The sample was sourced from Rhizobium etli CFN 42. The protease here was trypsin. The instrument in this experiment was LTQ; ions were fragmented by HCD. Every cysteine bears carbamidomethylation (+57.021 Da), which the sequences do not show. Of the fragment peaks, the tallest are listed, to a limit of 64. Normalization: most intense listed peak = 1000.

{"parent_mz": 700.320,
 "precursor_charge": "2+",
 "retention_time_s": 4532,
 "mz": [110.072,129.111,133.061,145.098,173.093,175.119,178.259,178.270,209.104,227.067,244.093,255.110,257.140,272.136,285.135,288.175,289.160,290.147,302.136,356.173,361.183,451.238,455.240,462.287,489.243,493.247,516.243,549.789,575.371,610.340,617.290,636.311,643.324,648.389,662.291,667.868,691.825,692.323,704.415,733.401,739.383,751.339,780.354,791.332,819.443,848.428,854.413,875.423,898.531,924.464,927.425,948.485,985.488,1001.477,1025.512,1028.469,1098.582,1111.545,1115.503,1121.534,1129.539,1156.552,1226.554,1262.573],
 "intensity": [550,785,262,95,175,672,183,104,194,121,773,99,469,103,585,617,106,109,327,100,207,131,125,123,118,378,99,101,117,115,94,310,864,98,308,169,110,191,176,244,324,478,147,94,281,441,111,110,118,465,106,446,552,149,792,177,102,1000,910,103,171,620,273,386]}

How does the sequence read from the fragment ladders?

Since the precursor at m/z 700.320 has charge 2+, its neutral mass is 1398.625 Da.

y series read C-terminus first; origin at water plus a proton (19.018):
y1 175.119: +156.101 = R
y2 290.147: +115.028 = D
y4 516.243: +226.096 = maybe E + P; order not shown
y5 617.290: +101.047 = T
y6 780.354: +163.064 = Y
y7 927.425: +147.071 = F
y8 1028.469: +101.044 = T
y9 1115.503: +87.034 = S
y10 1262.573: +147.070 = F
Step from the last y ion to MH+: 137.06 = H

The steps fix HFSTFYT[226.096 Da]DR, where a mass stands for residues that they leave open.

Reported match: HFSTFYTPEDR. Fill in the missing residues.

PE accounts for the 226.096 gap (calc. 226.095).
Peptide mass: 1398.620 Da (calculated).

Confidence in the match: confident
Annotation:
* 1115.503 = y9
* 175.119 = y1
* 285.135 = b2
* 110.072 = imm(H)
* 257.140 = a2
* 1262.573 = y10
* 1028.469 = y8
* 780.354 = y6
* 290.147 = y2
* 927.425 = y7
* 272.136 = y2-H2O
* 516.243 = y4
* 617.290 = y5